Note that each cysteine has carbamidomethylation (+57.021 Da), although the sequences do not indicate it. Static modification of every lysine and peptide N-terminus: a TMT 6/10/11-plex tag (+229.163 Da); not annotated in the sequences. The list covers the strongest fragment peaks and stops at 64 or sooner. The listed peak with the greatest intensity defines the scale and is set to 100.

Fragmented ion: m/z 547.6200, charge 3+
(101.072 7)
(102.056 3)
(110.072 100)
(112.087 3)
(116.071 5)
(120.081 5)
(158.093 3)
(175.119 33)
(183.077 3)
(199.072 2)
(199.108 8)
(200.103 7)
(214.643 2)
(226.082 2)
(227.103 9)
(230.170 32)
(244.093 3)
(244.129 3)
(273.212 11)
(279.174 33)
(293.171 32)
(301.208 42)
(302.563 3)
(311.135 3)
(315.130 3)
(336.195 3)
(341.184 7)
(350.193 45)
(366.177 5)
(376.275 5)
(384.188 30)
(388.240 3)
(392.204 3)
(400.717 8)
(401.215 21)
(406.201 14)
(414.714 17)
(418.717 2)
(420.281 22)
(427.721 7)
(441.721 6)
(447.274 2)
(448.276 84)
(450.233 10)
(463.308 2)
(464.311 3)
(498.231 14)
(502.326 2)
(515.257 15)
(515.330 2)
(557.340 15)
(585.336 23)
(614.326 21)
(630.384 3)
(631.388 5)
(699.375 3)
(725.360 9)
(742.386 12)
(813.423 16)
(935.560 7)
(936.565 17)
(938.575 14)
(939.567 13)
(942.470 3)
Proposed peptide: AFHNEAQVNPER
P(correct): 99%
Mods: only the fixed ones | Calculated monoisotopic mass: 1639.8270 Da | Precursor mass error: +6.8 ppm | Bonds covered: 10 of 11 | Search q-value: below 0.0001 | Species: Mus musculus | Order taken from the database: P10-E11
Ions assigned: imm(H) 110.072; b2 448.276; b4^2+ 350.193; b1 301.208; y1 175.119; whole tag 230.170; b3^2+ 293.171; y3-17 384.188; b3 585.336; a2 420.281; y5 614.326; y3 401.215; b5^2+ 414.714; y7 813.423; y4 515.257; a3 557.340; y4-17 498.231; b5-17^2+ 406.201; y6 742.386; a1 273.212; b6^2+ 450.233; y6-17 725.360; internal-PE 227.103; internal-PE-28 199.108; imm(Q) 101.072; b4-18^2+ 341.184; internal-AQ 200.103; b6-17^2+ 441.721; imm(F) 120.081; internal-NE 244.093; internal-NEA 315.130; y1-17 158.093; y8 942.470; imm(R-17) 112.087; b4 699.375; imm(E) 102.056; internal-NE-18 226.082

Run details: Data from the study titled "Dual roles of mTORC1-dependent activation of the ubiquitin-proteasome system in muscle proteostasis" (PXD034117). The sample derives from Mus musculus. Proteomics of mouse muscle with chronic mTORC1 stimulation through muscle-specific Tsc1 deletion, with or without PKB/Akt stimulation, compared with controls. The study tests how mTORC1 drives ubiquitin-proteasome system stimulation and muscle atrophy. The proteins were cleaved with trypsin. Source instrument: Q Exactive HF.